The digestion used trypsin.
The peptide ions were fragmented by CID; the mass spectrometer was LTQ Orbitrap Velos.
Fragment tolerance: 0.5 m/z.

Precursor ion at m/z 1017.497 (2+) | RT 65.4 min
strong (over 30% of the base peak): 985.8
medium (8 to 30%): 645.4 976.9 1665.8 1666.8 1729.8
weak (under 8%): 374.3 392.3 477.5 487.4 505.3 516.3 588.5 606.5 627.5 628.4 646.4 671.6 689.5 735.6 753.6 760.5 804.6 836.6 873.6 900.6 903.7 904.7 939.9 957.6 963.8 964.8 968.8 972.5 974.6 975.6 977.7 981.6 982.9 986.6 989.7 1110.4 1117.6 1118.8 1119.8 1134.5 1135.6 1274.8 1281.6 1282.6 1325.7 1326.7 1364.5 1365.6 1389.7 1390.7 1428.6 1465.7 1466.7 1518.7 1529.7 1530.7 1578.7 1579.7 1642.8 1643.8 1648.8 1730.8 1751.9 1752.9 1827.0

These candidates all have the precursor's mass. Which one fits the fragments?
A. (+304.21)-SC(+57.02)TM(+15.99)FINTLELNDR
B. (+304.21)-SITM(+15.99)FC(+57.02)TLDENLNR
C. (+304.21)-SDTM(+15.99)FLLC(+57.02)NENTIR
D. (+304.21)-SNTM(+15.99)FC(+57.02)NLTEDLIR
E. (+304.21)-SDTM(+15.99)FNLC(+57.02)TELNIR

B fits best. In terms of matched b and y ions, the counts are 5 for A, 19 for B, 2 for C, 7 for D and 3 for E.

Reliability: confident, 99%
Identified fragments: [(516.3, "y_4"), (645.4, "y_5 +E"), (760.5, "y_6 +D"), (873.6, "y_7 +L"), (974.6, "y_8 +T"), (1134.5, "y_9 +C(+57.02)"), (1281.6, "y_10 +F"), (1529.7, "y_12 +TM(+15.99)"), (392.3, "b_1 +(+304.21)-S"), (505.3, "b_2 +I"), (606.5, "b_3 +T"), (900.6, "b_5 +M(+15.99)F"), (1389.7, "b_9"), (1518.7, "b_10 +E"), (627.5, "y_5-H2O"), (487.4, "b_2-H2O"), (646.4, "y_5 isotope"), (975.6, "y_8 isotope"), (1135.6, "y_9 isotope"), (1282.6, "y_10 isotope"), (1390.7, "b_9 isotope"), (1530.7, "y_12 isotope")]